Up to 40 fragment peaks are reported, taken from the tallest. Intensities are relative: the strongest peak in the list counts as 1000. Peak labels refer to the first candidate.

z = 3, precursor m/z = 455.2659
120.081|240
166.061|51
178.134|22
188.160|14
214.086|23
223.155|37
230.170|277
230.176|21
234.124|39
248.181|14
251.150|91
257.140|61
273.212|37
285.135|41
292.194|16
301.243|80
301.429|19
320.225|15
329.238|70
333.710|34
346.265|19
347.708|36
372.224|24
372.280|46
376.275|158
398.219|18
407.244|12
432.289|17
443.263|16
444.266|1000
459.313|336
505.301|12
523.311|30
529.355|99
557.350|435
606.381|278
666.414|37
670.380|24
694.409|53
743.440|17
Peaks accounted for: 376.275: y1, 523.311: y2, 670.380: y3, 329.238: b1, 444.266: b2, 557.350: b3, 694.409: b4, 347.708: b4^2+, 459.313: y2-CH4SO, 505.301: y2-H2O, 606.381: y3-CH4SO, 743.440: y4-CH4SO, 301.243: a1, 529.355: a3, 666.414: a4, 223.155: internal LH-CO, 251.150: internal LH, 257.140: internal HF-CO, 285.135: internal HF, 398.219: internal LHF, 120.081: immonium F, 230.170: cleaved tag
Interpretation: [+229.1629]-VDLHFM[+15.9949]K[+229.1629]
Match confidence: high
Modifications: a TMT 6/10/11-plex tag on the N-terminus, oxidation on M6 and a TMT 6/10/11-plex tag on K7
Molecular formula: C57[13C]8H104N12[15N]2O15S
Precursor mass error: +1.7 ppm
Explained intensity: 89%
Residues the ladder does not order: none

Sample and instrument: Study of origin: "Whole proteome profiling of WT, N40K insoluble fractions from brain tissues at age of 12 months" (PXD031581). organism=Mus musculus. Digestion protease: trypsin. Data were collected with HCD fragmentation on Q Exactive HF.